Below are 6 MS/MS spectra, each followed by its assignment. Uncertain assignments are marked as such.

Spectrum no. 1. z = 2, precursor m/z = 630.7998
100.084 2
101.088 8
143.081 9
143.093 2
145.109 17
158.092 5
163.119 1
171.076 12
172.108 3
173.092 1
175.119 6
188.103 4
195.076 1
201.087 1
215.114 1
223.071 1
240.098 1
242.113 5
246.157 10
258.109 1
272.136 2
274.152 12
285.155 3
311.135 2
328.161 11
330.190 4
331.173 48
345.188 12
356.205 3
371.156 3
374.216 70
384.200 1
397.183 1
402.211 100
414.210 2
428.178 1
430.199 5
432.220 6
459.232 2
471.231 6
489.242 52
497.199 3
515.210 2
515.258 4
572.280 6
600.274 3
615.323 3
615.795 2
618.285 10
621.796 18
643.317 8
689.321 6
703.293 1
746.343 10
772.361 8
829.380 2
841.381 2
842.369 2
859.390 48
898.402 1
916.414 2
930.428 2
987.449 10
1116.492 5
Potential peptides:
1. (+144.10)-EGAP(+15.99)GAEGSP(+15.99)GR	favoured
Peak assignments:
100.084 2 ?
101.088 8 ?
143.081 9 int(P(+15.99)G-CO)
143.093 2 ?
145.109 17 intact tag
158.092 5 y1-NH3
163.119 1 ?
171.076 12 int(P(+15.99)G)
172.108 3 ?
173.092 1 int(AE-CO)
175.119 6 y1
188.103 4 ?
195.076 1 ?
201.087 1 int(AE)
215.114 1 y2-NH3
223.071 1 ?
240.098 1 int(GAE-H2O)
242.113 5 int(GAP(+15.99))
246.157 10 a1
258.109 1 int(GAE)
272.136 2 ?
274.152 12 b1
285.155 3 ?
311.135 2 ?
328.161 11 y3-NH3
330.190 4 ?
331.173 48 b2
345.188 12 y3
356.205 3 ?
371.156 3 int(P(+15.99)GAE)
374.216 70 a3
384.200 1 b3-H2O
397.183 1 ?
402.211 100 b3
414.210 2 y4-H2O
428.178 1 int(P(+15.99)GAEG)
430.199 5 y9^2
432.220 6 y4
459.232 2 ?
471.231 6 y5-H2O
489.242 52 y5
497.199 3 ?
515.210 2 int(P(+15.99)GAEGS)
515.258 4 b4
572.280 6 b5
600.274 3 y6-H2O
615.323 3 a6
615.795 2 ?
618.285 10 y6
621.796 18 p-H2O^2
643.317 8 b6
689.321 6 y7
703.293 1 ?
746.343 10 y8
772.361 8 b7
829.380 2 b8
841.381 2 y9-H2O
842.369 2 y9-NH3
859.390 48 y9
898.402 1 b9-H2O
916.414 2 b9
930.428 2 y10
987.449 10 y11
1116.492 5 ?

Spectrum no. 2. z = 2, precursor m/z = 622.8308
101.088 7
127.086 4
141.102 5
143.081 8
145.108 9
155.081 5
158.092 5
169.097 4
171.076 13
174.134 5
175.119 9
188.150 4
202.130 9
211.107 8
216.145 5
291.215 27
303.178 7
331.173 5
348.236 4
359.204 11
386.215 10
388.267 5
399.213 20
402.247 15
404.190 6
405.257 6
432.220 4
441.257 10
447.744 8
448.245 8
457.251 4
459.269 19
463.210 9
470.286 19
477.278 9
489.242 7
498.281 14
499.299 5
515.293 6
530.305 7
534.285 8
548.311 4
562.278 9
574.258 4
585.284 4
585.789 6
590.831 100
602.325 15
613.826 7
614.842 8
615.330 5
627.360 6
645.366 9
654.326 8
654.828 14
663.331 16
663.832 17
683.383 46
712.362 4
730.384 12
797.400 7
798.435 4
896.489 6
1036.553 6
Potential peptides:
1. (+144.10)-GM(+15.99)GGVP(+15.99)GALGPR	outside chance
Peak assignments:
101.088 7 ?
127.086 4 ?
141.102 5 ?
143.081 8 ?
145.108 9 intact tag
155.081 5 ?
158.092 5 y1-NH3
169.097 4 ?
171.076 13 ?
174.134 5 a1
175.119 9 y1
188.150 4 ?
202.130 9 b1
211.107 8 ?
216.145 5 ?
291.215 27 ?
303.178 7 ?
331.173 5 ?
348.236 4 ?
359.204 11 ?
386.215 10 ?
388.267 5 ?
399.213 20 b4-CH4SO
402.247 15 ?
404.190 6 ?
405.257 6 ?
432.220 4 ?
441.257 10 ?
447.744 8 ?
448.245 8 ?
457.251 4 ?
459.269 19 ?
463.210 9 b4
470.286 19 ?
477.278 9 ?
489.242 7 ?
498.281 14 b5-CH4SO
499.299 5 ?
515.293 6 ?
530.305 7 ?
534.285 8 a5
548.311 4 ?
562.278 9 b5
574.258 4 ?
585.284 4 ?
585.789 6 ?
590.831 100 p-CH4SO^2
602.325 15 ?
613.826 7 p-H2O^2
614.842 8 ?
615.330 5 ?
627.360 6 ?
645.366 9 ?
654.326 8 ?
654.828 14 ?
663.331 16 ?
663.832 17 ?
683.383 46 y7
712.362 4 ?
730.384 12 ?
797.400 7 ?
798.435 4 ?
896.489 6 y10
1036.553 6 ?

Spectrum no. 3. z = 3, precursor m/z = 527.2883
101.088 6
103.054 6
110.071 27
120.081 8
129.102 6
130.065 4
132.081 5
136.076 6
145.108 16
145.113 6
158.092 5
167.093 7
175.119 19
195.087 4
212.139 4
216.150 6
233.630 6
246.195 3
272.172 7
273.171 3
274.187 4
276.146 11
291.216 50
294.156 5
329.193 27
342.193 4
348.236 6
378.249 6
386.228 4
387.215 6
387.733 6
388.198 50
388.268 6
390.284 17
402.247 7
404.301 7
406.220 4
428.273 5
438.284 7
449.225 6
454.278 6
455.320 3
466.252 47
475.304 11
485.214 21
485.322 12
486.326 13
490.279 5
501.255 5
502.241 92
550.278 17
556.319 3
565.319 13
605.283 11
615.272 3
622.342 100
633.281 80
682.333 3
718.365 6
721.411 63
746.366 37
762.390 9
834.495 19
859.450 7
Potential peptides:
1. (+144.10)-AGN(+0.98)NMLLVGVHGPR	favoured
2. (+144.10)-AGNN(+0.98)MLLVGVHGPR	outside chance
From protein: Filamin-A (FLNA, P21333)
Peak assignments for the leading candidate:
101.088 6 ?
103.054 6 ?
110.071 27 immonium H
120.081 8 ?
129.102 6 ?
130.065 4 ?
132.081 5 ?
136.076 6 ?
145.108 16 intact tag
145.113 6 ?
158.092 5 y1-NH3
167.093 7 int(HG-CO)
175.119 19 y1
195.087 4 int(HG)
212.139 4 ?
216.150 6 b1
233.630 6 y4^2
246.195 3 ?
272.172 7 y2
273.171 3 b2
274.187 4 ?
276.146 11 ?
291.216 50 ?
294.156 5 int(GVH)
329.193 27 y3
342.193 4 ?
348.236 6 ?
378.249 6 ?
386.228 4 ?
387.215 6 ?
387.733 6 ?
388.198 50 b3
388.268 6 ?
390.284 17 ?
402.247 7 ?
404.301 7 ?
406.220 4 ?
428.273 5 ?
438.284 7 ?
449.225 6 y4-NH3
454.278 6 ?
455.320 3 ?
466.252 47 y4
475.304 11 ?
485.214 21 b4-NH3
485.322 12 ?
486.326 13 ?
490.279 5 ?
501.255 5 ?
502.241 92 b4
550.278 17 ?
556.319 3 ?
565.319 13 y5
605.283 11 a5
615.272 3 b5-H2O
622.342 100 y6
633.281 80 b5
682.333 3 ?
718.365 6 a6
721.411 63 y7
746.366 37 b6
762.390 9 ?
834.495 19 y8
859.450 7 b7

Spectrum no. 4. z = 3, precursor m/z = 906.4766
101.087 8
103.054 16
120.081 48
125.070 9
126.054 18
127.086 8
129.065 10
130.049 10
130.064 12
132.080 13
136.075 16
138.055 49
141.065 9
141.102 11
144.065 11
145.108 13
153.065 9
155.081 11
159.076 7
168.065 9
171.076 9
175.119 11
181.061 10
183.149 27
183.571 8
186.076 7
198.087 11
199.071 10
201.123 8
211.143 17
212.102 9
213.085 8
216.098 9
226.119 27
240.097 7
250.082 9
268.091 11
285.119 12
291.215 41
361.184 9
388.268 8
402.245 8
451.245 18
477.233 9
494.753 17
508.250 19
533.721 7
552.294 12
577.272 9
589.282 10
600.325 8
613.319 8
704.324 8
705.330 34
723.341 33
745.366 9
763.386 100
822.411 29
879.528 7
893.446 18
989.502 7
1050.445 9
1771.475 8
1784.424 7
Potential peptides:
1. (+144.10)-SEFSQVASNTIPLPLPQPNTC(+57.02)K(+144.10) picked at isotope +1	favoured
2. (+144.10)-SEFSQVASN(+0.98)TIPLPLPQPNTC(+57.02)K(+144.10)	outside chance
From protein: Fibulin-2 (FBLN2, P98095)
Peak assignments for the leading candidate:
101.087 8 ?
103.054 16 ?
120.081 48 immonium F
125.070 9 ?
126.054 18 ?
127.086 8 ?
129.065 10 ?
130.049 10 ?
130.064 12 ?
132.080 13 ?
136.075 16 ?
138.055 49 ?
141.065 9 int(AS-H2O)
141.102 11 ?
144.065 11 ?
145.108 13 intact tag
153.065 9 ?
155.081 11 ?
159.076 7 int(AS)
168.065 9 ?
171.076 9 ?
175.119 11 ?
181.061 10 ?
183.149 27 int(IP-CO)
183.571 8 ?
186.076 7 ?
198.087 11 int(SQ-H2O)
199.071 10 ?
201.123 8 ?
211.143 17 int(IP)
212.102 9 int(PN)
213.085 8 ?
216.098 9 int(SQ)
226.119 27 int(PQ)
240.097 7 ?
250.082 9 ?
268.091 11 ?
285.119 12 ?
291.215 41 y1
361.184 9 b2
388.268 8 ?
402.245 8 ?
451.245 18 y2
477.233 9 ?
494.753 17 y7^2
508.250 19 b3
533.721 7 ?
552.294 12 y3
577.272 9 b4-H2O
589.282 10 ?
600.325 8 ?
613.319 8 ?
704.324 8 ?
705.330 34 b5-H2O
723.341 33 b5
745.366 9 ?
763.386 100 y5
822.411 29 b6
879.528 7 ?
893.446 18 b7
989.502 7 ?
1050.445 9 ?
1771.475 8 ?
1784.424 7 ?

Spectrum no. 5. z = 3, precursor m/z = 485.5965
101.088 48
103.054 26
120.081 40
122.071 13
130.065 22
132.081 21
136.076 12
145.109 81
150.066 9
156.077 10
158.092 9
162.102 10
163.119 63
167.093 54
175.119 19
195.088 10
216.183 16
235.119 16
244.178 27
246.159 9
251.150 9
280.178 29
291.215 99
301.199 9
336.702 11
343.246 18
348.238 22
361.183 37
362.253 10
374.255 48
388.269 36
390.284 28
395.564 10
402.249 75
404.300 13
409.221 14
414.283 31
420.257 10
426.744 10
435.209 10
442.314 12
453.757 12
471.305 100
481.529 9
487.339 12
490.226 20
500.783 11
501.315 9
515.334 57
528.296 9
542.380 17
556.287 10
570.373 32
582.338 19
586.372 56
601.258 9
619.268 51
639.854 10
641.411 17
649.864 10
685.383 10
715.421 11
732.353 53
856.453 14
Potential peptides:
1. (+144.10)-TGVLAHLEEE(+57.02)R	favoured
2. (+144.10)-TGVLAHLEE(+57.02)ER	outside chance
Peak assignments for the leading candidate:
101.088 48 ?
103.054 26 ?
120.081 40 ?
122.071 13 ?
130.065 22 ?
132.081 21 ?
136.076 12 ?
145.109 81 intact tag
150.066 9 ?
156.077 10 ?
158.092 9 y1-NH3
162.102 10 ?
163.119 63 ?
167.093 54 ?
175.119 19 y1
195.088 10 ?
216.183 16 ?
235.119 16 ?
244.178 27 ?
246.159 9 b1
251.150 9 ?
280.178 29 ?
291.215 99 ?
301.199 9 ?
336.702 11 ?
343.246 18 ?
348.238 22 ?
361.183 37 y2
362.253 10 ?
374.255 48 a3
388.269 36 ?
390.284 28 ?
395.564 10 ?
402.249 75 b3
404.300 13 ?
409.221 14 ?
414.283 31 ?
420.257 10 ?
426.744 10 ?
435.209 10 y6^2
442.314 12 ?
453.757 12 ?
471.305 100 ?
481.529 9 ?
487.339 12 a4
490.226 20 y3
500.783 11 ?
501.315 9 ?
515.334 57 b4
528.296 9 ?
542.380 17 ?
556.287 10 ?
570.373 32 ?
582.338 19 ?
586.372 56 b5
601.258 9 y4-H2O
619.268 51 y4
639.854 10 ?
641.411 17 ?
649.864 10 ?
685.383 10 ?
715.421 11 ?
732.353 53 y5
856.453 14 ?

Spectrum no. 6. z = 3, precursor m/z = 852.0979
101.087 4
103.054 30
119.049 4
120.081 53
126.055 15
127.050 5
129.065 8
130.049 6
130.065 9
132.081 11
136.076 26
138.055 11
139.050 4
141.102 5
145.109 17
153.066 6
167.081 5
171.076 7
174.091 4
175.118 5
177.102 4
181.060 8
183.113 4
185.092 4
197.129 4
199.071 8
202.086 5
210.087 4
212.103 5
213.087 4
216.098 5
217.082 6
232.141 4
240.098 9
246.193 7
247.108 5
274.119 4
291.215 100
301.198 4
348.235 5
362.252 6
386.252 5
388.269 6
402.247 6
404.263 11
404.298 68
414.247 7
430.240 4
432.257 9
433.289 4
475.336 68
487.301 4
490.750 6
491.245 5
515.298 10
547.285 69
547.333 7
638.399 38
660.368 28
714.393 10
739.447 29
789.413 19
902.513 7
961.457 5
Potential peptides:
1. (+144.10)-SSIDIEN(+0.98)GFISESQYTYALK(+144.10)	probable
From protein: Complement factor H (CFH, P08603); Stretches of unproven order: S2-I3, N7-G8, F9-Q14
Peak assignments:
101.087 4 ?
103.054 30 ?
119.049 4 ?
120.081 53 immonium F
126.055 15 ?
127.050 5 ?
129.065 8 ?
130.049 6 ?
130.065 9 ?
132.081 11 ?
136.076 26 immonium Y
138.055 11 ?
139.050 4 ?
141.102 5 ?
145.109 17 intact tag
153.066 6 ?
167.081 5 ?
171.076 7 ?
174.091 4 ?
175.118 5 ?
177.102 4 ?
181.060 8 ?
183.113 4 ?
185.092 4 ?
197.129 4 ?
199.071 8 int(SE-H2O)
202.086 5 ?
210.087 4 ?
212.103 5 ?
213.087 4 ?
216.098 5 int(SQ)
217.082 6 int(SE)
232.141 4 b1
240.098 9 ?
246.193 7 ?
247.108 5 ?
274.119 4 ?
291.215 100 y1
301.198 4 ?
348.235 5 ?
362.252 6 ?
386.252 5 ?
388.269 6 ?
402.247 6 ?
404.263 11 a3
404.298 68 y2
414.247 7 b3-H2O
430.240 4 ?
432.257 9 b3
433.289 4 ?
475.336 68 y3
487.301 4 ?
490.750 6 ?
491.245 5 ?
515.298 10 ?
547.285 69 b4
547.333 7 ?
638.399 38 y4
660.368 28 b5
714.393 10 ?
739.447 29 y5
789.413 19 b6
902.513 7 y6
961.457 5 b8

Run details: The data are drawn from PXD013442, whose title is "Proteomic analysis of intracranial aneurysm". organism=Homo sapiens. Sample details: material: brain vessel tissue; groups in itraq mix: control and three intracranial aneurysm subgroups (pooled). Protease used: trypsin. MS instrument: LTQ Orbitrap | fragmentation: HCD.